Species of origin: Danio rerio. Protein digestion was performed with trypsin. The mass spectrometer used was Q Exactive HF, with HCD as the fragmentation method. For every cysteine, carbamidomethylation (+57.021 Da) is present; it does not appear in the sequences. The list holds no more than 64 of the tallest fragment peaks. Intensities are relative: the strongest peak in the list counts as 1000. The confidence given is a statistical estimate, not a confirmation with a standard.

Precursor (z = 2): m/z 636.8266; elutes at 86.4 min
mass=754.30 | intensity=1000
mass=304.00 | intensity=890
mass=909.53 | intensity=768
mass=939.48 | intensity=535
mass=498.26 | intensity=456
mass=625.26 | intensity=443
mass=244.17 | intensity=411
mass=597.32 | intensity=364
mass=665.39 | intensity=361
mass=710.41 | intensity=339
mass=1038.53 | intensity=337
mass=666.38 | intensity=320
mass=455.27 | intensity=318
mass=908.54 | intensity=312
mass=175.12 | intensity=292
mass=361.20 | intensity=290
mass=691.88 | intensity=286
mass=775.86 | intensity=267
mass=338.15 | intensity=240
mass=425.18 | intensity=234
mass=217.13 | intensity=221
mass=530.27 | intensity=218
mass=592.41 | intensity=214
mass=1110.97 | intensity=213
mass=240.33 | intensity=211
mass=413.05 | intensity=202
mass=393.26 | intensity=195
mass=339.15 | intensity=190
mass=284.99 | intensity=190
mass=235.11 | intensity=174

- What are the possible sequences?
  FSVNDLVHWR, probability 99%

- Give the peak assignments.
  * 175.12 = y1+
* 235.11 = b2+
* 361.20 = y2+
* 498.26 = y3+
* 597.32 = y4+
* 710.41 = y5+
* 939.48 = y7+
* 1038.53 = y8+